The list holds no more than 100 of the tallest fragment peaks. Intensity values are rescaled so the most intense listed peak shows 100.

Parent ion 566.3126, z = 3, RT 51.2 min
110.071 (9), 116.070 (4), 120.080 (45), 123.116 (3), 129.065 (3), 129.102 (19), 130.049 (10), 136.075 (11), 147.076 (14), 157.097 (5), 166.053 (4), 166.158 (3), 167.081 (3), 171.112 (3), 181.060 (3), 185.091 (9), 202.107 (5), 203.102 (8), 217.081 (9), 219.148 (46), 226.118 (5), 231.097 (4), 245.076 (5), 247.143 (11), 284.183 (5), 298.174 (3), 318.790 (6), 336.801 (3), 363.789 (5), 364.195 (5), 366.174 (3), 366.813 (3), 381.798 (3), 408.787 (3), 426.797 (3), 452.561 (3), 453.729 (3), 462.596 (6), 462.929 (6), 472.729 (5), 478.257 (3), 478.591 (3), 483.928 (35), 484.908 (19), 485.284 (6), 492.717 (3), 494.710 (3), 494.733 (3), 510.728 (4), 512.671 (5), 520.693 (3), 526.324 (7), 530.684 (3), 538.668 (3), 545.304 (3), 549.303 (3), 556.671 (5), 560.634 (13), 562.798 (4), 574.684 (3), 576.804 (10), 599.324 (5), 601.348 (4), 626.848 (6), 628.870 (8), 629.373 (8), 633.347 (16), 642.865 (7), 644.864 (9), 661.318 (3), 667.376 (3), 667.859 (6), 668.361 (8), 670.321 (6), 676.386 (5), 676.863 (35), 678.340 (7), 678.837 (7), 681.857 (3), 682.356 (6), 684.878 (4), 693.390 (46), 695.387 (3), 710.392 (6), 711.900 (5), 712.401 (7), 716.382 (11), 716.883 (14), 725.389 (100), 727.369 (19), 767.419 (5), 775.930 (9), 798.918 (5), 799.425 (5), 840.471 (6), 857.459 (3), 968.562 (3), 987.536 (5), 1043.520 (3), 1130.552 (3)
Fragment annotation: 110.071 imm H | 120.080 imm F | 129.065 y1-H2O | 130.049 y1-NH3 | 147.076 y1 | 364.195 b6^2 | 560.634 precursor-NH3^3 | 562.798 b9^2 | 599.324 b5 | 626.848 b10^2 | 667.376 b11-H2O^2 | 676.386 b11^2 | 710.392 y6 | 711.900 b12^2 | 712.401 b12^2 isotope | 767.419 b13-NH3^2 | 775.930 b13^2 | 840.471 b7 | 857.459 y7 | 987.536 b8
Candidate: NSRIQQLFHKVAQQ
ID confidence: very strong
Modifications: none
Chemical formula: C74H121N25O21
Precursor error: -0.5 ppm
Matched intensity: 20%
Cleavages seen: 9 of 13
From protein: Angiopoietin-related protein 4 (ANGPTL4, Q9BY76)
Species: Homo sapiens
Residues whose order the peaks leave open: N1-Q5

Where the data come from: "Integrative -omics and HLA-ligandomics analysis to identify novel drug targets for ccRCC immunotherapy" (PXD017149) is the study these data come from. The sample comes from Homo sapiens. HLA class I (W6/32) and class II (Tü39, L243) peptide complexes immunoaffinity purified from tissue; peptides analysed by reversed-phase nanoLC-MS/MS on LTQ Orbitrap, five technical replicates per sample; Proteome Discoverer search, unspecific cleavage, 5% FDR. Sample conditions: material: tumor tissue; clinical group: clear cell renal cell carcinoma; extract: HLA class II peptides (Tü39 and L243 immunoprecipitation). No protease was added before measurement. Fragmentation was carried out by HCD, with LTQ Orbitrap as the instrument.